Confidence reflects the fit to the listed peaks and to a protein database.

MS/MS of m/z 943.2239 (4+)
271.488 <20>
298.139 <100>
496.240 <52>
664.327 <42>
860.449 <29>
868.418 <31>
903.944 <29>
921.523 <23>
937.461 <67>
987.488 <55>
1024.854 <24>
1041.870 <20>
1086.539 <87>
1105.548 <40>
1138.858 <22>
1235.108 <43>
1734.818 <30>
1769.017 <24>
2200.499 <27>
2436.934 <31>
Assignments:
y18 2+: 987.49
y20 2+: 1086.54
y23 2+: 1235.11
b10: 937.46
b12: 1105.55
internal AEP: 298.14
internal PPTAE: 496.24
Assignment: SPVSAPPTAEPAPVPAEPTPAAPEENRPFSWASVTSK, tentative
Neutral mass: 3768.866 Da

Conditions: Taxonomy: Sparus aurata. The protease here was trypsin. Measurements were performed with Q Exactive as the instrument.